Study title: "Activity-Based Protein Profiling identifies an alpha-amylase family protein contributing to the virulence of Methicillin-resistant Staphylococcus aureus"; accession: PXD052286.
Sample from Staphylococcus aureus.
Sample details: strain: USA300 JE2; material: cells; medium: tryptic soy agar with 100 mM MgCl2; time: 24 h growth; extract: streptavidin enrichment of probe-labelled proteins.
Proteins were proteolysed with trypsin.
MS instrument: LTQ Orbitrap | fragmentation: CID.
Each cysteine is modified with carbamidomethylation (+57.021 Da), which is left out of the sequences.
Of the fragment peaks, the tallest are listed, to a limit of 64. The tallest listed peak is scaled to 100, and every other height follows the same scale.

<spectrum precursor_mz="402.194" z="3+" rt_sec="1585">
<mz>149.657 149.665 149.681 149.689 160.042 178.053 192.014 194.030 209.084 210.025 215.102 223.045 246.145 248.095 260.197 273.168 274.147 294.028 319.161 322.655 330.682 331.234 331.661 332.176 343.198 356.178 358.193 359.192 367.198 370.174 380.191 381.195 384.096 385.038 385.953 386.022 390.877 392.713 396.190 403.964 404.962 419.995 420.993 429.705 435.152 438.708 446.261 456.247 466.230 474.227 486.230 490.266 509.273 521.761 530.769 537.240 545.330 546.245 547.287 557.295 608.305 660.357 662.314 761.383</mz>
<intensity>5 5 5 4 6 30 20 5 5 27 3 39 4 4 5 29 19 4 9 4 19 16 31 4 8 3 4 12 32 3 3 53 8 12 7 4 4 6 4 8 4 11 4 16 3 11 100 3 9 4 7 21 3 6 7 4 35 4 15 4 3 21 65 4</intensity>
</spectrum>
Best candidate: LEHLDMFGDK, probability 50%
Precursor neutral mass: 1203.560 Da
Marked peaks:
y3 319.161
b6++ 370.174
b3 380.191
p-H2O+++ 396.190
y4 466.230
y9-H2O++ 537.240
y9++ 546.245
b5 608.305